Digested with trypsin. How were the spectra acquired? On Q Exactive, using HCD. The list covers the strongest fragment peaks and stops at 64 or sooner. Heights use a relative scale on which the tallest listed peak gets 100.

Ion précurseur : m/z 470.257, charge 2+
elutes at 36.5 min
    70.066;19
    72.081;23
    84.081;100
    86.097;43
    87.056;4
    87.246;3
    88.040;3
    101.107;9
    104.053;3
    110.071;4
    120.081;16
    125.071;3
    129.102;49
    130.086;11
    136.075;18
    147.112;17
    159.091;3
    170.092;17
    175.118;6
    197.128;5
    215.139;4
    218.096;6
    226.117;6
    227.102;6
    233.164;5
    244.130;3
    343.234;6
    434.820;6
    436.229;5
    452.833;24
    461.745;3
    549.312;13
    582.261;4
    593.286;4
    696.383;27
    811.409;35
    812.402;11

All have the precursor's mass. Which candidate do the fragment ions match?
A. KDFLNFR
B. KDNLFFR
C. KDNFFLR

Answer A: KDFLNFR. Matched ions (b and y): 6 for A, 4 for B and 4 for C.

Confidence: 99%
Peak annotations: {"Imm-K-NH3": 84.08, "Imm-L/I": 86.10, "Imm-N": 87.06, "Imm-D": 88.04, "a1": 101.11, "Imm-F": 120.08, "y1": 175.12, "b2-H2O": 226.12, "b2-NH3": 227.10, "b2": 244.13, "y3": 436.23, "p-NH3++": 461.75, "y4": 549.31, "y5": 696.38, "y6": 811.41}